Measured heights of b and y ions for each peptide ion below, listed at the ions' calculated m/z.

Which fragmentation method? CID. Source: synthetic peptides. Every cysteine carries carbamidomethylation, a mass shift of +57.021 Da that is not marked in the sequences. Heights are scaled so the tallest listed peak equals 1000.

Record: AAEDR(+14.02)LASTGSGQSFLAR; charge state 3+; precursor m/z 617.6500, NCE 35
175.119 <30> (y(1))
246.156 <240> (y(2))
297.174 <10> (y(5)^2)
335.680 <20> (b(6)^2)
359.240 <350> (y(3))
361.203 <80> (y(6)^2)
371.198 <220> (b(7)^2)
387.151 <10> (b(4))
389.714 <40> (y(7)^2)
414.714 <100> (b(8)^2)
433.230 <80> (y(8)^2)
461.741 <220> (y(9)^2)
465.238 <160> (b(9)^2)
493.749 <300> (b(10)^2)
506.309 <680> (y(4))
512.265 <350> (y(10)^2)
537.265 <540> (b(11)^2)
555.781 <350> (y(11)^2)
557.268 <520> (b(5))
565.775 <300> (b(12)^2)
591.299 <90> (y(12)^2)
593.341 <1000> (y(5))
629.805 <190> (b(13)^2)
647.841 <20> (y(13)^2)
670.352 <130> (b(6))
673.321 <660> (b(14)^2)
721.399 <460> (y(6))
732.900 <40> (y(14)^2)
741.389 <510> (b(7))
746.855 <290> (b(15)^2)
778.421 <540> (y(7))
790.413 <30> (y(15)^2)
803.397 <540> (b(16)^2)
828.421 <260> (b(8))
838.916 <300> (b(17)^2)
854.934 <160> (y(16)^2)
865.453 <330> (y(8))
922.474 <290> (y(9))
929.469 <210> (b(9))
986.490 <140> (b(10))
1023.522 <40> (y(10))
1073.522 <70> (b(11))
1110.554 <50> (y(11))
1130.544 <70> (b(12))

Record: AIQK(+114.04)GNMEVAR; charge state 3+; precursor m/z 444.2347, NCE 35
175.119 <10> (y(1))
185.128 <120> (b(2))
246.156 <40> (y(2))
278.166 <20> (b(4)^2)
303.157 <50> (y(5)^2)
313.187 <60> (b(3))
345.224 <160> (y(3))
360.179 <20> (y(6)^2)
363.698 <30> (b(6)^2)
388.690 <40> (y(7)^2)
429.219 <60> (b(7)^2)
474.267 <160> (y(4))
493.740 <60> (b(8)^2)
509.759 <270> (y(8)^2)
543.274 <20> (b(9)^2)
555.325 <40> (b(4))
573.788 <1000> (y(9)^2)
578.793 <10> (b(10)^2)
605.308 <60> (y(5))
612.346 <10> (b(5))
726.389 <20> (b(6))
776.372 <20> (y(7))

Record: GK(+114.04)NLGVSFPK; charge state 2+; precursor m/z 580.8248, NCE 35
244.166 <380> (y(2))
300.167 <230> (b(2))
342.195 <20> (b(6)^2)
391.234 <250> (y(3))
414.210 <150> (b(3))
431.245 <10> (y(8)^2)
478.266 <560> (y(4))
507.772 <10> (b(9)^2)
527.294 <260> (b(4))
552.314 <320> (y(9)^2)
634.356 <820> (y(6))
683.383 <330> (b(6))
747.440 <350> (y(7))
770.416 <170> (b(7))
861.483 <1000> (y(8))
917.484 <440> (b(8))
1014.537 <30> (b(9))

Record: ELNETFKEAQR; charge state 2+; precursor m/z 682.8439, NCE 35
243.134 <100> (b(2))
303.178 <300> (y(2))
357.177 <90> (b(3))
374.215 <540> (y(3))
389.714 <310> (y(6)^2)
440.238 <60> (y(7)^2)
486.219 <60> (b(4))
496.240 <60> (b(8)^2)
503.257 <990> (y(4))
504.759 <600> (y(8)^2)
531.759 <30> (b(9)^2)
561.781 <690> (y(9)^2)
587.267 <50> (b(5))
595.788 <50> (b(10)^2)
618.323 <1000> (y(10)^2)
631.352 <150> (y(5))
734.336 <50> (b(6))
778.421 <30> (y(6))
862.430 <340> (b(7))
879.468 <30> (y(7))
991.473 <110> (b(8))
1008.511 <80> (y(8))
1062.510 <150> (b(9))
1122.554 <200> (y(9))
1190.569 <180> (b(10))

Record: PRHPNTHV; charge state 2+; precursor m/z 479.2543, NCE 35
254.161 <110> (b(2))
255.145 <190> (y(2))
352.185 <10> (b(6)^2)
356.193 <50> (y(3))
391.220 <110> (b(3))
420.715 <1000> (b(7)^2)
430.728 <120> (y(7)^2)
470.236 <960> (y(4))
567.289 <190> (y(5))
602.316 <80> (b(5))
703.363 <80> (b(6))
704.347 <200> (y(6))
840.422 <20> (b(7))
860.449 <10> (y(7))

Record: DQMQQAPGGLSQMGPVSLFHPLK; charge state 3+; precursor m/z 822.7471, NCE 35
244.093 <30> (b(2))
357.250 <20> (y(3))
375.133 <30> (b(3))
503.192 <30> (b(4))
547.821 <10> (y(10)^2)
613.342 <20> (y(11)^2)
631.250 <60> (b(5))
641.377 <10> (y(5))
702.288 <190> (b(6))
720.887 <30> (y(13)^2)
754.461 <10> (y(6))
777.429 <10> (y(14)^2)
799.340 <10> (b(7))
805.940 <80> (y(15)^2)
834.451 <10> (y(16)^2)
841.493 <20> (y(7))
882.977 <1000> (y(17)^2)
918.495 <510> (y(18)^2)
940.561 <20> (y(8))
982.525 <330> (y(19)^2)
1037.614 <100> (y(9))
1046.554 <220> (y(20)^2)
1055.496 <20> (b(20)^2)
1094.636 <50> (y(10))
1104.022 <20> (b(21)^2)
1112.074 <230> (y(21)^2)
1113.499 <110> (b(11))

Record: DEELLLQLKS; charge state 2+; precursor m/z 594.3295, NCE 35
234.145 <50> (y(2))
245.077 <60> (b(2))
347.229 <60> (y(3))
374.119 <90> (b(3))
407.773 <30> (y(7)^2)
472.295 <170> (y(8)^2)
475.287 <140> (y(4))
487.203 <190> (b(4))
536.816 <60> (y(9)^2)
541.808 <1000> (b(9)^2)
588.372 <100> (y(5))
600.288 <320> (b(5))
701.456 <90> (y(6))
713.372 <900> (b(6))
814.540 <60> (y(7))
841.430 <140> (b(7))
943.582 <60> (y(8))
954.514 <420> (b(8))
1082.609 <70> (b(9))

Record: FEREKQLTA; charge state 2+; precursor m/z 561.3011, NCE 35
191.103 <100> (y(2))
277.118 <60> (b(2))
304.187 <40> (y(3))
345.682 <40> (b(5)^2)
409.711 <110> (b(6)^2)
423.246 <190> (y(7)^2)
432.245 <50> (y(4))
433.219 <100> (b(3))
466.253 <720> (b(7)^2)
487.767 <30> (y(8)^2)
516.777 <1000> (b(8)^2)
689.383 <40> (y(6))
690.357 <310> (b(5))
818.416 <280> (b(6))
845.484 <40> (y(7))
931.500 <280> (b(7))

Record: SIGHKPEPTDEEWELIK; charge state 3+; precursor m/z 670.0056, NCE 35
201.123 <20> (b(2))
260.197 <20> (y(2))
373.281 <50> (y(3))
375.201 <20> (b(7)^2)
395.204 <40> (b(4))
423.727 <30> (b(8)^2)
474.251 <40> (b(9)^2)
502.324 <30> (y(4))
523.299 <80> (b(5))
531.764 <110> (b(10)^2)
596.286 <60> (b(11)^2)
630.311 <250> (y(10)^2)
660.807 <70> (b(12)^2)
688.403 <130> (y(5))
743.359 <50> (y(12)^2)
749.394 <150> (b(7))
753.847 <20> (b(13)^2)
807.406 <190> (y(13)^2)
817.445 <110> (y(6))
818.368 <170> (b(14)^2)
874.910 <170> (b(15)^2)
875.936 <130> (y(14)^2)
904.447 <1000> (y(15)^2)
931.452 <120> (b(16)^2)
946.488 <140> (y(7))
947.495 <90> (b(9))
1061.515 <110> (y(8))
1062.521 <80> (b(10))
1162.563 <30> (y(9))
1259.615 <50> (y(10))
1485.711 <70> (y(12))

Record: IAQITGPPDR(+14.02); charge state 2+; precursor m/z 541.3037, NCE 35
185.128 <20> (b(2))
189.135 <10> (y(1))
313.187 <260> (b(3))
328.672 <40> (y(6)^2)
401.214 <10> (y(3))
426.271 <240> (b(4))
449.243 <330> (y(8)^2)
484.762 <60> (y(9)^2)
498.267 <890> (y(4))
527.319 <430> (b(5))
555.289 <1000> (y(5))
584.340 <510> (b(6))
656.336 <710> (y(6))
769.420 <280> (y(7))
893.473 <20> (b(9))
897.479 <30> (y(8))

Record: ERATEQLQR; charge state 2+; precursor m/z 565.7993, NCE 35
175.119 <55> (y(1))
286.151 <146> (b(2))
303.178 <36> (y(2))
416.262 <91> (y(3))
458.236 <91> (b(4))
501.278 <1000> (y(8)^2)
544.320 <418> (y(4))
587.278 <127> (b(5))
673.363 <73> (y(5))
715.337 <73> (b(6))
774.410 <127> (y(6))
828.421 <91> (b(7))
845.448 <255> (y(7))
956.480 <164> (b(8))

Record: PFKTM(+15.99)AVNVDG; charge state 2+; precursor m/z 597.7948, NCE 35
191.066 <10> (y(2))
245.128 <30> (b(2))
290.135 <30> (y(3))
373.223 <40> (b(3))
396.210 <20> (b(7)^2)
404.178 <80> (y(4))
453.231 <160> (b(8)^2)
474.271 <30> (b(4))
475.734 <20> (y(9)^2)
503.246 <380> (y(5))
560.279 <1000> (b(10)^2)
574.283 <40> (y(6))
621.307 <60> (b(5))
692.344 <60> (b(6))
721.319 <10> (y(7))
791.412 <330> (b(7))
822.366 <40> (y(8))
905.455 <120> (b(8))
950.461 <80> (y(9))
1004.523 <40> (b(9))
1097.530 <20> (y(10))